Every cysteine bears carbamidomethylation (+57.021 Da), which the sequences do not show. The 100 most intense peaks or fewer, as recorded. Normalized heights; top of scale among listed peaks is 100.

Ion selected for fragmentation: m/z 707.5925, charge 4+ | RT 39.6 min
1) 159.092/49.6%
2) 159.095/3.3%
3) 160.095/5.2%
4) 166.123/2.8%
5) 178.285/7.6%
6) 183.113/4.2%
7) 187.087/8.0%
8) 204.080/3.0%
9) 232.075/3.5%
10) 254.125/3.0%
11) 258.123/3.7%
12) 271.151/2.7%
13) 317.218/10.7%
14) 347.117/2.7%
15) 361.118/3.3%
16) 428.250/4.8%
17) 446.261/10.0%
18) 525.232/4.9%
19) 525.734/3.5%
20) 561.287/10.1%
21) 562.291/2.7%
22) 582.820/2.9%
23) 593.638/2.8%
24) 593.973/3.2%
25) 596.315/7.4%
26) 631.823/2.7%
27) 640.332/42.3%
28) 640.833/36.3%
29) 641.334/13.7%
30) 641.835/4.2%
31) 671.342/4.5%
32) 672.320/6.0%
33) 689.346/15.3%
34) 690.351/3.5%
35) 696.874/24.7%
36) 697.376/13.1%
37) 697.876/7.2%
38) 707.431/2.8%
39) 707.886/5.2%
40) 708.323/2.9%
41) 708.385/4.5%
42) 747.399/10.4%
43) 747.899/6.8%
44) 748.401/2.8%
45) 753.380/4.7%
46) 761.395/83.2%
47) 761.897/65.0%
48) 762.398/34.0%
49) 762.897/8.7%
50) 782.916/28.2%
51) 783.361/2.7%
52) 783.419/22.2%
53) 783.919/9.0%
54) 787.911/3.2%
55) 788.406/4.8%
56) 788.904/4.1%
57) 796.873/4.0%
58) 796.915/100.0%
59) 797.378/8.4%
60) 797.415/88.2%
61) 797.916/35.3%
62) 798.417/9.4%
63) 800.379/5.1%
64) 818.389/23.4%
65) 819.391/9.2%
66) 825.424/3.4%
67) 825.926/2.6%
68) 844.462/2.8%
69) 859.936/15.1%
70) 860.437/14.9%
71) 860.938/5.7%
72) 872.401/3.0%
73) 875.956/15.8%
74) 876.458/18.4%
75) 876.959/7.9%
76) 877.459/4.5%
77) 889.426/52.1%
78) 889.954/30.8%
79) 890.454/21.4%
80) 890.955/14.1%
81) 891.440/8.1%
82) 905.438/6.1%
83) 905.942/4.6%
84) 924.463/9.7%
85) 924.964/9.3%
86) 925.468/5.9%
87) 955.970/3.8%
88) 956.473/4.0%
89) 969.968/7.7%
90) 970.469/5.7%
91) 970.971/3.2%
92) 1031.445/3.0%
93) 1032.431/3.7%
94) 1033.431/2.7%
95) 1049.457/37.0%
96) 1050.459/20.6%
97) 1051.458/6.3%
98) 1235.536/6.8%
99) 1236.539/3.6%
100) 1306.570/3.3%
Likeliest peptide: NRVPEIRPAMDLEAWCAEQDEGLK
Estimated confidence: almost certain, 99%
PTMs: only the fixed ones
Formula: C120H191N35O40S2
Calculated mass: 2826.3429 Da
Intensity explained: 78%
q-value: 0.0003
From protein: Ribosomal RNA small subunit methyltransferase E (rsmE, P0AGL7)
Residues: 145-168
Taxon: Escherichia coli
Order taken from the database: N1-R2, V3-E5, I6-M10, G22-K24
Assigned peaks: 159.09 (imm W) | 160.10 (imm W isotope) | 204.08 (int. CA-CO) | 232.08 (int. CA) | 254.13 (b2-NH3) | 258.12 (int. AW) | 271.15 (b2) | 317.22 (y3) | 347.12 (int. WC) | 361.12 (int. CAE) | 428.25 (y4-H2O) | 446.26 (y4) | 525.23 (y9++) | 525.73 (y9++ isotope) | 561.29 (y5) | 562.29 (y5 isotope) | 582.82 (b10++) | 593.64 (b15+++) | 593.97 (b15+++ isotope) | 596.32 (b5) | 631.82 (b11-NH3++) | 640.33 (b11++) | 640.83 (b11++ isotope) | 641.33 (b11++ 2nd isotope) | 641.84 (b11++ 3rd isotope) | 671.34 (y6-H2O) | 672.32 (y6-NH3) | 689.35 (y6) | 690.35 (y6 isotope) | 696.87 (b12++) | 697.38 (b12++ isotope) | 697.88 (b12++ 2nd isotope) | 761.40 (b13++) | 761.90 (b13++ isotope) | 762.40 (b13++ 2nd isotope) | 762.90 (b13++ 3rd isotope) | 787.91 (b14-H2O++) | 788.41 (b14-NH3++) | 788.90 (b14-NH3++ isotope) | 796.92 (b14++) | 797.42 (b14++ isotope) | 797.92 (b14++ 2nd isotope) | 798.42 (b14++ 3rd isotope) | 800.38 (y7-H2O) | 818.39 (y7) | 819.39 (y7 isotope) | 872.40 (y8-NH3) | 889.43 (y8) | 889.95 (b15++) | 890.45 (b15++ isotope) | 890.96 (b15++ 2nd isotope) | 969.97 (b16++) | 970.47 (b16++ isotope) | 970.97 (b16++ 2nd isotope) | 1031.45 (y9-H2O) | 1032.43 (y9-NH3) | 1033.43 (y9-NH3 isotope) | 1049.46 (y9) | 1050.46 (y9 isotope) | 1051.46 (y9 2nd isotope) | 1235.54 (y10) | 1236.54 (y10 isotope) | 1306.57 (y11)

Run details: Origin (species): Escherichia coli. The sample: run type: fraction series; strain: K12; material: affinity pull-down eluate from cell lysate; genotype: SPA-tagged nusG; treatment: anti-FLAG pull-down, bait NusG; extract: sulfo-SDA crosslinked tryptic peptides, peptide size exclusion fraction; fraction: SEC fraction 07. Protein cleavage by trypsin. Note that the instrument was Orbitrap Fusion Lumos.